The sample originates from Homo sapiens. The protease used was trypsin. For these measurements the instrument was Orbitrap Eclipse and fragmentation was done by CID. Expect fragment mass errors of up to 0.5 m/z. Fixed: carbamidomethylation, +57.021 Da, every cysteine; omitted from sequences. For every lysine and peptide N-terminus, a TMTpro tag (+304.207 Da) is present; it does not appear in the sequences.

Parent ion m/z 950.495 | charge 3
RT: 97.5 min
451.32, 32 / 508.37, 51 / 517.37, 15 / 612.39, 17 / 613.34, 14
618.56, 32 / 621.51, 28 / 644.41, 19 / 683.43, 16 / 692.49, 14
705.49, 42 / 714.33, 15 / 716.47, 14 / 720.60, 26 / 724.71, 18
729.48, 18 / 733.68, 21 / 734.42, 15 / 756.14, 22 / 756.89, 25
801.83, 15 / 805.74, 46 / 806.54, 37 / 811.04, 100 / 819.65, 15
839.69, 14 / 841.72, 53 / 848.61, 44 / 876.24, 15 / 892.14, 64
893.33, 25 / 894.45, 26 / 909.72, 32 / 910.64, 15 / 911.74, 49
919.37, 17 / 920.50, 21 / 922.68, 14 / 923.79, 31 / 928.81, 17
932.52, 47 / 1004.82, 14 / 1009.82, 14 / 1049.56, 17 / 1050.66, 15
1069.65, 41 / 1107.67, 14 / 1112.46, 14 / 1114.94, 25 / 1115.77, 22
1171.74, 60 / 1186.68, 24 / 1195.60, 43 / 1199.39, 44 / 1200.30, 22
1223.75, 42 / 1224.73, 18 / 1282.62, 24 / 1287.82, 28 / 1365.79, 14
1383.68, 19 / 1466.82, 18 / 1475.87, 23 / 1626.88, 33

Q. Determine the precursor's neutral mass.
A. The m/z less the proton mass (1.00728), all multiplied by 3, is 2848.463 Da.

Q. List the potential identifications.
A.
* EVFLSNLEETCPMTCILGK	very high, 99%

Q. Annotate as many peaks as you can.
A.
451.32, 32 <y1> / 508.37, 51 <y2> / 517.37, 15 <unknown> / 612.39, 17 <y8 2+> / 613.34, 14 <unknown>
618.56, 32 <unknown> / 621.51, 28 <y3> / 644.41, 19 <unknown> / 683.43, 16 <b9 2+ or y9-H2O 2+> / 692.49, 14 <y9 2+>
705.49, 42 <unknown> / 714.33, 15 <unknown> / 716.47, 14 <y4-H2O> / 720.60, 26 <unknown> / 724.71, 18 <unknown>
729.48, 18 <unknown> / 733.68, 21 <unknown> / 734.42, 15 <unknown> / 756.14, 22 <unknown> / 756.89, 25 <unknown>
801.83, 15 <unknown> / 805.74, 46 <unknown> / 806.54, 37 <unknown> / 811.04, 100 <unknown> / 819.65, 15 <unknown>
839.69, 14 <unknown> / 841.72, 53 <unknown> / 848.61, 44 <unknown> / 876.24, 15 <unknown> / 892.14, 64 <unknown>
893.33, 25 <unknown> / 894.45, 26 <y5> / 909.72, 32 <unknown> / 910.64, 15 <unknown> / 911.74, 49 <unknown>
919.37, 17 <unknown> / 920.50, 21 <unknown> / 922.68, 14 <unknown> / 923.79, 31 <unknown> / 928.81, 17 <y13 2+>
932.52, 47 <unknown> / 1004.82, 14 <unknown> / 1009.82, 14 <unknown> / 1049.56, 17 <b15-H2O 2+> / 1050.66, 15 <unknown>
1069.65, 41 <unknown> / 1107.67, 14 <b7> / 1112.46, 14 <unknown> / 1114.94, 25 <b16 2+> / 1115.77, 22 <unknown>
1171.74, 60 <b17 2+> / 1186.68, 24 <unknown> / 1195.60, 43 <unknown> / 1199.39, 44 <unknown> / 1200.30, 22 <unknown>
1223.75, 42 <y8> / 1224.73, 18 <y8 isotope> / 1282.62, 24 <unknown> / 1287.82, 28 <unknown> / 1365.79, 14 <b9>
1383.68, 19 <y9> / 1466.82, 18 <b10> / 1475.87, 23 <unknown> / 1626.88, 33 <b11>

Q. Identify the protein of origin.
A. Protein polybromo-1 (PBRM1, Q86U86), residues 1214 to 1232.